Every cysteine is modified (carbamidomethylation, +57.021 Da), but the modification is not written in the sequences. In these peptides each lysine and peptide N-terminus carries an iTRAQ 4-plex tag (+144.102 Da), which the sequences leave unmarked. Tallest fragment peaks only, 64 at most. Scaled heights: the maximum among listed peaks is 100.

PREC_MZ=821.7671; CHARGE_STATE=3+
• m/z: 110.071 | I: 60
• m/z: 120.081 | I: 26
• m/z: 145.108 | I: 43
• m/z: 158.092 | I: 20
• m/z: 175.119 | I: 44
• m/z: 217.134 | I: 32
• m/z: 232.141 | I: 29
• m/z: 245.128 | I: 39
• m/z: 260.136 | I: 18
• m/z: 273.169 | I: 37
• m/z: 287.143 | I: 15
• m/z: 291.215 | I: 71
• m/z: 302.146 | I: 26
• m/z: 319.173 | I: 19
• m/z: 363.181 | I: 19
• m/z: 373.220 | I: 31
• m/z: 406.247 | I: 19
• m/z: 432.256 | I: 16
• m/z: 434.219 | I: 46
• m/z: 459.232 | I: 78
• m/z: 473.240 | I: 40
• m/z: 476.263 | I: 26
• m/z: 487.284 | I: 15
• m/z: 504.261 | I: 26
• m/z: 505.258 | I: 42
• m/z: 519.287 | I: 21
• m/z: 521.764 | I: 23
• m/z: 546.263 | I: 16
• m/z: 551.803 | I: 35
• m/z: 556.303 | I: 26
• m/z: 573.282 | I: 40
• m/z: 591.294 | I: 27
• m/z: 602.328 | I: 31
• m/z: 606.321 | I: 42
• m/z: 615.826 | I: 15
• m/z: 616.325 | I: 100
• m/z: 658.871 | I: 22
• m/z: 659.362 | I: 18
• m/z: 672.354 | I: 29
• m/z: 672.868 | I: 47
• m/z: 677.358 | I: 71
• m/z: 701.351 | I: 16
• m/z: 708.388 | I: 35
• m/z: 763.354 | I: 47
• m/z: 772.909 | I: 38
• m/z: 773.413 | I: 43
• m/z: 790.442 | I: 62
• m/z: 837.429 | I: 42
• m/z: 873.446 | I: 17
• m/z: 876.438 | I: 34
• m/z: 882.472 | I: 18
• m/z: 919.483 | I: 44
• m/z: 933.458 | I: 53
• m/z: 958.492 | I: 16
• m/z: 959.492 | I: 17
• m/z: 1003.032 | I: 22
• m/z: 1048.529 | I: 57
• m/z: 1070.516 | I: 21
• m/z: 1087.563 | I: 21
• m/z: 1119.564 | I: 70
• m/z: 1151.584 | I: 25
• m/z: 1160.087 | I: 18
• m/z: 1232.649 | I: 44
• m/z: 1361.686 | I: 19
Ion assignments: 175.12: y1 +R, 232.14: y2 +G, 319.17: y3 +S, 432.26: y4 +L, 519.29: y5 +S, 606.32: y6 +S, 677.36: y7 +A, 790.44: y8 +L, 919.48: y9 +E, 1048.53: y10 +E, 1119.56: y11 +A, 1232.65: y12 +L, 1361.69: y13 +E, 1003.03: y17^2, 273.17: b1 +Q, 459.23: b3 +AD, 487.28: b6^2 +LEK, 551.80: b7^2 +E, 616.33: b8^2 +E, 672.87: b9^2 +L, 708.39: b10^2 +A, 772.91: b11^2 +E, 837.43: b12^2 +E, 158.09: y1-NH3, 302.15: y3-NH3, 773.41: y8-NH3, 145.11: intact tag
Match: QADLEKEELAEELASSLSGR (prob. 99%)
Chemical formula: C98[13C]6H175N27[15N]2O39 | Calculated mass: 2462.2744 Da | Precursor mass error: +2.1 ppm | Backbone bonds with an ion: 16 of 19 | From protein: Myosin-11 (Myh11, O08638) | Location: 1705-1724 | Organism: Mus musculus | Measured neutral mass: 2462.279 Da | Residues the ladder does not order: A2-D3, L4-K6

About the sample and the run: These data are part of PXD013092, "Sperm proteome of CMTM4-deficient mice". The sample under study is from Mus musculus. Recorded for this sample: material: sperm; itraq mix: Cmtm4 knockout and wild type. Protease for the digest: trypsin. MS instrument: Q Exactive.